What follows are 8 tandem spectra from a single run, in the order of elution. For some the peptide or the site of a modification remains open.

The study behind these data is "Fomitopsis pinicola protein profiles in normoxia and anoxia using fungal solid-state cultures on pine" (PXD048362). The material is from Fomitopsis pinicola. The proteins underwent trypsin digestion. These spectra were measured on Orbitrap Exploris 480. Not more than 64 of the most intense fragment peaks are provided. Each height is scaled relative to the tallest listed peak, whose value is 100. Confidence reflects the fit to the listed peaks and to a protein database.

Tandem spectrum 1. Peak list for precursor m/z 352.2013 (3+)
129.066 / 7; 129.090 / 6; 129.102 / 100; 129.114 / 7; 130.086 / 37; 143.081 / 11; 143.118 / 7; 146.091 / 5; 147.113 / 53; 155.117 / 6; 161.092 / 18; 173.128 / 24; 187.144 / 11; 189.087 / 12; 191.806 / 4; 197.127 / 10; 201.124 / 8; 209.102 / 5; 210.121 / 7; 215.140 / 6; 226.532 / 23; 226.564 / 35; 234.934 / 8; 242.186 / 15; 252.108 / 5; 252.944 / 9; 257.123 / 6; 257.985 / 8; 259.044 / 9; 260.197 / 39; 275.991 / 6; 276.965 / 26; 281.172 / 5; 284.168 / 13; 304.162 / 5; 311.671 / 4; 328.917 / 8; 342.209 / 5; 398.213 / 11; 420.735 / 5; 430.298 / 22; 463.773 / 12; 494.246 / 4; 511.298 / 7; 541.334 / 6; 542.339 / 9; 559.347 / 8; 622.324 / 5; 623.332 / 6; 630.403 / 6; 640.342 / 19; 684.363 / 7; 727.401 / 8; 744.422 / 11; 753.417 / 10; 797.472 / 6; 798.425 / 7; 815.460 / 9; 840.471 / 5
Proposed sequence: ITSLEINHK
Confidence: firm
Monoisotopic mass: 1053.5819 Da
Bonds covered: 7 of 8
Precursor neutral mass: 1053.582 Da
Explained peaks:
129.10	y1-H2O
147.11	y1
130.09	y1-NH3
640.34	y5
284.17	y2
187.14	a2
398.21	y3
753.42	y6
197.13	b2-H2O
511.30	y4
215.14	b2
622.32	y5-H2O
420.74	y7²⁺
840.47	y7
311.67	y5-H2O²⁺

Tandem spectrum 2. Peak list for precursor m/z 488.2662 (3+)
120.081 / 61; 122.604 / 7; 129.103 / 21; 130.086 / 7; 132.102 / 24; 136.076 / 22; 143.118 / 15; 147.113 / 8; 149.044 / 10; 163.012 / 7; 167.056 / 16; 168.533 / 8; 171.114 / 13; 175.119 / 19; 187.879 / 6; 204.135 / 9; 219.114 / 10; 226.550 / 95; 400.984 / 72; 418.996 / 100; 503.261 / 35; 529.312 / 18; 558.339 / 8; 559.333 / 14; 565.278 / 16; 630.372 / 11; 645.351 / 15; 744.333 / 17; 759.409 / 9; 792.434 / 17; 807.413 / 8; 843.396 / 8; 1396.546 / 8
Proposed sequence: KIM(ox)NPAFSAAQLR
Confidence: good
Monoisotopic mass: 1461.7762 Da
Bonds covered: 4 of 12
Precursor neutral mass: 1461.777 Da
Explained peaks:
120.08	imm(F)
503.26	b4
175.12	y1
792.43	y7
558.34	y5

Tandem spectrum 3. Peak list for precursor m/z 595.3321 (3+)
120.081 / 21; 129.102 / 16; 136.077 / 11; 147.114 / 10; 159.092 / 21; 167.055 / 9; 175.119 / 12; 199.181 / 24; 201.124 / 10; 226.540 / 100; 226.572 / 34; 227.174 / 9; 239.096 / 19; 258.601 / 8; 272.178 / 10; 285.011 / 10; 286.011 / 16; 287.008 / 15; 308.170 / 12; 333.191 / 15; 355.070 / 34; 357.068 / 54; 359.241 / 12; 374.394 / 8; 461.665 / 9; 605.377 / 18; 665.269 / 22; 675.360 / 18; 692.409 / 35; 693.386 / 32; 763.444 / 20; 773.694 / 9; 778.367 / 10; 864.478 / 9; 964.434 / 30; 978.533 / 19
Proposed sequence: GLHAGGSIINTASFVALR
Confidence: good
Monoisotopic mass: 1782.9741 Da
Bonds covered: 8 of 17
Precursor neutral mass: 1782.974 Da
Explained peaks:
692.41	y6
120.08	imm(F)
763.44	y7
978.53	y9
605.38	y5
675.36	b8-H2O
175.12	y1
359.24	y3
308.17	b3
864.48	y8

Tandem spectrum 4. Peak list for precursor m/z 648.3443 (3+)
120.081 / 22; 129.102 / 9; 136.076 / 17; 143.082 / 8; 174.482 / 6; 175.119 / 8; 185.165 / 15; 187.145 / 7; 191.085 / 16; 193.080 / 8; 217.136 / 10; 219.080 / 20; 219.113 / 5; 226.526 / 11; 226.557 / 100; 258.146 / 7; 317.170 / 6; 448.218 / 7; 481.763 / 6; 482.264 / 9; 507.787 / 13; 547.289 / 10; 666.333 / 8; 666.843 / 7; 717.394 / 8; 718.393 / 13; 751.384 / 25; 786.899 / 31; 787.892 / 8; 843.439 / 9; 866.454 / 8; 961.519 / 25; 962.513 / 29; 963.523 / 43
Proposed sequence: VGTLAGISDDIEDLRVNR
Confidence: good
Monoisotopic mass: 1942.0120 Da
Bonds covered: 6 of 17
Precursor neutral mass: 1942.011 Da
Explained peaks:
786.90	y14²⁺
751.38	y13²⁺
507.79	y8²⁺
129.10	a2
843.44	y15²⁺
666.33	y11²⁺
175.12	y1
258.15	b3

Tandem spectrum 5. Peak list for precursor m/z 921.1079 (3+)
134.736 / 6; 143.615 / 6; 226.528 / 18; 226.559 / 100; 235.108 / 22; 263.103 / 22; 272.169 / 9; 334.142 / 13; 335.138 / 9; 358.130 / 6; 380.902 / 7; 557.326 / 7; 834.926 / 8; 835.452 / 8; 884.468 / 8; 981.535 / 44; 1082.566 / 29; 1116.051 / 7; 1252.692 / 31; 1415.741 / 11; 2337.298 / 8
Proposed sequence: DFAAESNC(cam)VVANLDADAAQNKPLAEK
Confidence: tentative
Precursor neutral mass: 2760.302 Da
Explained peaks:
981.54	y9-NH3
263.10	b2
235.11	a2
334.14	b3
834.93	y16²⁺
884.47	y17²⁺
557.33	y5

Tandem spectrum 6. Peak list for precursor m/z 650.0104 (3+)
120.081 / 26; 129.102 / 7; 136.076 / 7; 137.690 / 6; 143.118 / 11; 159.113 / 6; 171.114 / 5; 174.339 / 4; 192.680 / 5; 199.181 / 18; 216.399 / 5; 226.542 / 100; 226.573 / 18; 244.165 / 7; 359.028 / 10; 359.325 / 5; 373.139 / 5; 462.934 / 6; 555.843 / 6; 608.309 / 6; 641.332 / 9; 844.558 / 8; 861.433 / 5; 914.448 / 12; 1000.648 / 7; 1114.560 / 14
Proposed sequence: IIELDHLTVTGDVYFGR
Confidence: good
Monoisotopic mass: 1947.0102 Da
Bonds covered: 4 of 16
Precursor neutral mass: 1947.009 Da
Explained peaks:
120.08	imm(F)
199.18	a2
1114.56	y10
914.45	y8
641.33	y5
136.08	imm(Y)
861.43	y15²⁺

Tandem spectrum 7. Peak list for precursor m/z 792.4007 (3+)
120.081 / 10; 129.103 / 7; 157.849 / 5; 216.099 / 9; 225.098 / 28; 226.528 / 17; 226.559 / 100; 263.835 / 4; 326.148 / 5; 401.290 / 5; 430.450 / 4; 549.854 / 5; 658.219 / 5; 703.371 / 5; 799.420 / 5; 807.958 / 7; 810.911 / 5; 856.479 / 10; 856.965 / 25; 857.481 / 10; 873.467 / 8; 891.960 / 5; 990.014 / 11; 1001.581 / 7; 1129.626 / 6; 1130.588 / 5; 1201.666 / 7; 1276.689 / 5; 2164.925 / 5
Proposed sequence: SHTAPVYFAEAAEKEVEDILR
Confidence: good
Monoisotopic mass: 2374.1805 Da
Bonds covered: 9 of 20
Precursor neutral mass: 2374.180 Da
Explained peaks:
225.10	b2
990.01	y17²⁺
120.08	imm(F)
873.47	y7
1001.58	y8
1201.67	y10
326.15	b3
891.96	y15²⁺
1130.59	y9
401.29	y3

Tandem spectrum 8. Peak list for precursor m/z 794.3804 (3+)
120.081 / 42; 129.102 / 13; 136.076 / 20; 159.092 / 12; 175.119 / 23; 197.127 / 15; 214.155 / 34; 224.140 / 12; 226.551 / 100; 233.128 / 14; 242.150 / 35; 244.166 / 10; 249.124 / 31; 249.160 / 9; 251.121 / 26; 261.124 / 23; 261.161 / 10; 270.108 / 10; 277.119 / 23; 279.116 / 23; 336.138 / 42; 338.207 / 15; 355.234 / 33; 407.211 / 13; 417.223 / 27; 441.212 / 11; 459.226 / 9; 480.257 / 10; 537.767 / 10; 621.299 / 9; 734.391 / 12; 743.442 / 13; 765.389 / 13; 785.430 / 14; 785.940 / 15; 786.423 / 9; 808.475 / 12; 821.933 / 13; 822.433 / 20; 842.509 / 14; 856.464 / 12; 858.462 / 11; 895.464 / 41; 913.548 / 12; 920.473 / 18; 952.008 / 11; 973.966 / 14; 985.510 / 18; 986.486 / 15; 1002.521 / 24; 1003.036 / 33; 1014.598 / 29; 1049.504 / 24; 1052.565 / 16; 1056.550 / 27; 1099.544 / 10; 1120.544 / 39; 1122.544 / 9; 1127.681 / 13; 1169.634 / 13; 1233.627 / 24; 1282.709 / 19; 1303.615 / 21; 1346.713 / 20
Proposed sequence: MFGVPGDFNLGFLDFVEDHPK
Confidence: good
Monoisotopic mass: 2380.1198 Da
Bonds covered: 5 of 20
Precursor neutral mass: 2380.119 Da
Explained peaks:
336.14	b3
120.08	imm(F)
251.12	a2
279.12	b2
973.97	y17²⁺
129.10	y1-H2O
1099.54	y9
244.17	y2